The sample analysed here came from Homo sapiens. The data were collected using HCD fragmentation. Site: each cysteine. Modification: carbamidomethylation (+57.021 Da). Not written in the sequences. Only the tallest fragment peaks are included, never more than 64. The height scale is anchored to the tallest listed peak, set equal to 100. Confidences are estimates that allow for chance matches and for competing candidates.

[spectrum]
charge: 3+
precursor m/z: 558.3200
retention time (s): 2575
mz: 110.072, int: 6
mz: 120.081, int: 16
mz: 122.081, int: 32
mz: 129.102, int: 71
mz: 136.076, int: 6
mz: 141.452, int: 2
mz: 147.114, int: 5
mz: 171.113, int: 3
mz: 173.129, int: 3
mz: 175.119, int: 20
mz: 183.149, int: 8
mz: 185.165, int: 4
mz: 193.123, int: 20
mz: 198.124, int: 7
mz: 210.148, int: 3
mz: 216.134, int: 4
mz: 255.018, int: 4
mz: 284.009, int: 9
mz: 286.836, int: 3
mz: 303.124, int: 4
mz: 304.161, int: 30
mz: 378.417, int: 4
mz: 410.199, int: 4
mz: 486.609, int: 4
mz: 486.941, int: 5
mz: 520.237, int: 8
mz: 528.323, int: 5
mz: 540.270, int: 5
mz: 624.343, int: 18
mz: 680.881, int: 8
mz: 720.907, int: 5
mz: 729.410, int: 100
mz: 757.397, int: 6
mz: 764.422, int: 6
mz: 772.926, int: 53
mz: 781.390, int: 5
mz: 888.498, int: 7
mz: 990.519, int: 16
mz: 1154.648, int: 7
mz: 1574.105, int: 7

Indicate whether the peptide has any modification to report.
No modifications to list.

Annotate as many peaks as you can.
175.119: y1 | 304.161: y2 | 520.237: y4 | 990.519: y8 | 624.343: y10^2 | 680.881: y11^2 | 729.410: y12^2 | 486.609: y12^3 | 772.926: y13^2 | 216.134: b2 | 198.124: b2-H2O | 120.081: imm(F) | 486.941: y12^3 isotope

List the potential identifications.
* KSPLTRPLFISEER: firm, 99%